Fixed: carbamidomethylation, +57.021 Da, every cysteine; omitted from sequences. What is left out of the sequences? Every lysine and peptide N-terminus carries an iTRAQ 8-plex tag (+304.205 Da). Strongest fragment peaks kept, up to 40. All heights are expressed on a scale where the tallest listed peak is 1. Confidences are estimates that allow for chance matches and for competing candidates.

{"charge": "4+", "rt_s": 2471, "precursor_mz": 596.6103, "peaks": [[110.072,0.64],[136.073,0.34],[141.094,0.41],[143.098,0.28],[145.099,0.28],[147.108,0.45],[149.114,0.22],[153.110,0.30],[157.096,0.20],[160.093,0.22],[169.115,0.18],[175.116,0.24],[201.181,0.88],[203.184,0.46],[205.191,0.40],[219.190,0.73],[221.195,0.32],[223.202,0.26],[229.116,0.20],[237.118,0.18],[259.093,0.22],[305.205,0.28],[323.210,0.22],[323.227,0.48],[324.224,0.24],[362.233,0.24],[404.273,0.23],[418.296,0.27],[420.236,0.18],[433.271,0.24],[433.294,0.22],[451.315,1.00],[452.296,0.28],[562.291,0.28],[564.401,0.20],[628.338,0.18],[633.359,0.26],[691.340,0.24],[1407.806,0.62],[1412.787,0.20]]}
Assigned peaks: 451.315: y1, 564.401: y2, 433.271: b1, 633.359: b3, 1407.806: b7
Potential peptides:
- QEALKNDLVEALK - 0.90
Theoretical neutral mass: 2382.4250 Da; Error: -5.4 ppm; Share of listed intensity explained: 18%; Observed mass: 2382.412 Da; Order not fixed by the main ion series: E2-A3, L4-D7, L8-A11

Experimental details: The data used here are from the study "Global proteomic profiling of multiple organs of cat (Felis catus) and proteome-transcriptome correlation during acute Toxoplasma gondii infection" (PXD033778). The biological source of the sample is Felis catus. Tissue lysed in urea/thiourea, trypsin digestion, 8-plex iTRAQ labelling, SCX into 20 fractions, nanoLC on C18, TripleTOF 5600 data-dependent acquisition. Sample conditions: time: 7 days post-infection. Enzyme used for proteolysis: trypsin. The mass spectrometer was TripleTOF 5600.